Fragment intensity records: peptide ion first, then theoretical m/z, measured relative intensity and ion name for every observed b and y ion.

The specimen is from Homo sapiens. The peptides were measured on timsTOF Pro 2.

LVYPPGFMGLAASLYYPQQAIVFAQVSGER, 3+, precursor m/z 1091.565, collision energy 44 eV
213.1598	39	b2
361.1830	4	y3
376.2231	31	b3
448.2150	23	y4
473.2758	39	b4
547.2834	26	y5
675.3420	41	y6
746.3792	41	y7
765.4072	100	y14++
774.4185	19	b7
846.9388	50	y15++
893.4476	33	y8
905.4590	20	b8
928.4705	27	y16++
992.5160	27	y9
1075.5645	36	b10
1099.5657	16	y20++
1105.6000	35	y10
1146.6016	24	b11
1176.6372	14	y11
1217.6387	6	b12
1304.6708	14	b13
1304.6957	31	y12
1323.6729	41	y24++
1417.7549	39	b14
1432.7543	33	y13
1449.2363	38	y27++
1529.8071	28	y14
1580.8181	25	b15

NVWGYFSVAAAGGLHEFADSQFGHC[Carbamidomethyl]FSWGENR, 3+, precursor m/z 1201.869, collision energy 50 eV
214.1186	44	b2
400.1979	34	b3
457.2194	49	b4
748.3373	29	y6
767.3511	50	b6
854.3832	41	b7
953.4516	27	b8
972.9077	100	y16++
1024.4886	42	b9
1249.5167	28	y10
1255.0405	49	y22++
1290.5591	34	y23++
1326.0776	44	y24++
1375.6118	41	y25++
1419.1279	53	y26++
1492.6621	30	y27++
1695.7441	5	y30++

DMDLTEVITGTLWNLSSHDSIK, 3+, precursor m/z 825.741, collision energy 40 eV
247.0747	17	b2
347.2289	18	y3
362.1017	100	b3
387.1931	27	y7++
462.2558	11	y4
475.1857	24	b4
500.7565	36	y9++
576.2334	19	b5
593.7962	27	y10++
599.3148	16	y5
686.3468	12	y6
700.8621	24	y12++
705.2760	8	b6
729.3728	21	y13++
773.3788	29	y7
779.8966	18	y14++
804.3444	18	b7
836.4387	61	y15++
885.9729	40	y16++
886.4629	19	y8
917.4285	17	b8
950.4942	54	y17++
1000.5058	21	y9
1001.0180	69	y18++
1018.4761	8	b9
1057.5601	33	y19++
1115.0735	23	y20++
1186.5851	22	y10
1299.6692	15	y11
1457.7383	9	y13
1558.7860	13	y14

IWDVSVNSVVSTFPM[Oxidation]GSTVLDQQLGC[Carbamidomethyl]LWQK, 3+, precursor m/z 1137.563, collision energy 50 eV
415.1976	69	b3
461.2507	100	y3
574.3348	69	y4
638.3112	51	y10++
700.3665	63	b6
734.3654	32	y5
791.3869	41	y6
901.4414	40	b8
988.9821	43	y17++
1000.5098	66	b9
1032.5295	57	y8
1062.5162	46	y18++
1099.5782	19	b10
1160.5881	26	y9
1206.0903	72	y21++
1275.6150	35	y10
1299.1405	70	y23++
1356.1620	74	y24++
1388.6991	31	y11
1434.7263	19	b13
1588.8152	24	y13

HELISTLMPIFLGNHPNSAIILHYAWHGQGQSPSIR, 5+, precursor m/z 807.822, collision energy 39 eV
267.1088	15	b2
380.1928	35	b3
397.7240	2	b7++
436.7329	20	y8++
463.2442	18	b8++
465.2436	12	y9++
472.2878	15	y4
493.2769	63	b4
511.7706	24	b9++
533.7731	10	y10++
559.3198	21	y5
568.3126	17	b10++
580.3090	16	b5
626.8127	23	y11++
641.8469	25	b11++
662.3312	23	y12++
681.3566	61	b6
687.3784	13	y6
698.3889	11	b12++
743.8629	19	y13++
744.3999	13	y7
794.4407	100	b7
812.3924	45	y14++
852.4505	7	b15++
868.9344	15	y15++
872.4584	12	y8
925.4764	40	y16++
925.4811	37	b8
929.4799	21	y9
1017.5370	5	y18++
1022.5339	14	b9
1061.0531	5	y19++
1066.5388	5	y10
1093.5750	16	b20++
1118.0745	20	y20++
1135.6180	16	b10
1166.6010	55	y21++
1206.6591	15	b22++
1252.6182	9	y11
1320.6626	13	y24++
1323.6553	11	y12
1395.7705	2	b12

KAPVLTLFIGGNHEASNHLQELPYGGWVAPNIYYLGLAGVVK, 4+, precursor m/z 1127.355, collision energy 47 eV
345.2496	50	y3
402.2711	58	y4
473.3082	66	y5
509.3446	65	b5
586.3923	29	y6
610.3923	55	b6
643.4138	41	y7
674.8904	77	b13++
703.9058	100	y13++
739.4117	38	b14++
739.4243	99	y14++
756.4978	30	y8
788.9585	72	y15++
818.4463	45	b16++
875.4678	49	b17++
881.9982	48	y16++
910.5089	52	y17++
919.5612	26	y9
943.9972	71	b18++
983.6288	58	b9
1064.5685	23	b20++
1069.0776	6	y20++
1082.6245	35	y10
1097.6718	40	b11
1125.6198	26	y21++
1129.0898	71	b21++
1185.6318	48	b22++
1195.7085	71	y11
1254.1703	46	y23++
1309.7515	19	y12
1315.6899	38	b24++
1344.2007	40	b25++
1372.7114	73	b26++
1406.8042	6	y13
1477.8162	25	b14
1477.8413	38	y14
1515.2853	41	b28++
1515.2979	29	y28++
1550.8038	33	b29++

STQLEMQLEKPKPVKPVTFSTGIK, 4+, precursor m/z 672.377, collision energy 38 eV
317.1456	49	b3
377.2107	35	y7++
430.2296	27	b4
475.2713	75	y9++
505.2980	27	y5
539.3188	60	y10++
559.2722	16	b5
637.3793	34	y12++
652.3665	54	y6
690.3127	9	b6
701.4268	39	y13++
749.9532	34	y14++
753.4141	50	y7
805.4346	19	b14++
814.0007	26	y15++
818.3713	32	b7
852.4825	31	y8
878.5220	26	y16++
935.0640	69	y17++
949.5353	100	y9
999.0933	40	y18++
1064.6135	31	y19++
1077.6302	3	y10
1129.1349	17	y20++
1135.1167	25	b20++
1176.6987	20	y11
1185.6769	32	y21++
1273.7515	22	y12

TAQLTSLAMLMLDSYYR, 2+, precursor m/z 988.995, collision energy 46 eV
301.1506	43	b3
414.2347	100	b4
501.2456	32	y3
515.2824	79	b5
602.3144	65	b6
703.3046	97	y5
786.4356	31	b8
816.3887	64	y6
917.4761	69	b9
947.4291	68	y7
1030.5602	43	b10
1060.5132	9	y8
1161.6006	51	b11
1191.5537	44	y9
1262.5908	58	y10

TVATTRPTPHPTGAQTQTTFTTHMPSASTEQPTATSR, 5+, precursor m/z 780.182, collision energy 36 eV
262.1510	16	y2
316.6718	40	y6++
363.1987	27	y3
434.2358	32	y4
535.2834	32	y5
632.3362	100	y6
666.8231	35	y13++
694.8677	27	b14++
758.8970	40	b15++
760.3948	22	y7
809.4208	23	b16++
828.4574	40	b8
873.4501	24	b17++
889.4374	12	y8
901.9205	32	y17++
923.9739	40	b18++
974.4978	31	b19++
990.4850	22	y9
1062.5691	16	b10
1076.5024	26	y20++
1098.5558	8	b21++
1159.6218	3	b11
1191.0555	3	y22++
1260.6696	15	b12